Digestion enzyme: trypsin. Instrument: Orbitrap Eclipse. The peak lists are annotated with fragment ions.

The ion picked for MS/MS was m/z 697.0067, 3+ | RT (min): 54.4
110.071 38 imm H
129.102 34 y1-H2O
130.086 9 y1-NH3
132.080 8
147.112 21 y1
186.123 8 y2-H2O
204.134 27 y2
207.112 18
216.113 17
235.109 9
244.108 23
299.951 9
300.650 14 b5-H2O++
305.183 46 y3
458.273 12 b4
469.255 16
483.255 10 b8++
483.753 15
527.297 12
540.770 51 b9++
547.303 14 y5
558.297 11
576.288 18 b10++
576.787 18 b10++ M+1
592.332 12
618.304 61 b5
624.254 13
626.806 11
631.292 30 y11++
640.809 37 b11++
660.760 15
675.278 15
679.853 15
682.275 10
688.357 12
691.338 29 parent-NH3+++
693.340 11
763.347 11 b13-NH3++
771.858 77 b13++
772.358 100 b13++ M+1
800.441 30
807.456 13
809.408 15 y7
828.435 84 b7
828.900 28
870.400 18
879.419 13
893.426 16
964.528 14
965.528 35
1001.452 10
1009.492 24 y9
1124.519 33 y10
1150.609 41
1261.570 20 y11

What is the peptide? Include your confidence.
RTVTC(cam)PLHDAEFDLETGK
Estimated confidence: almost certain, 99%

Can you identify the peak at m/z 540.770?
The annotation at m/z 540.770 is b9++, which stands for the first 9 residues (RTVTCPLHD), charge 2+.

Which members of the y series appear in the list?
y1, y2, y3, y5, y7, y9, y10 and y11.

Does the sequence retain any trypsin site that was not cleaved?
Missed sites: 1, after R1.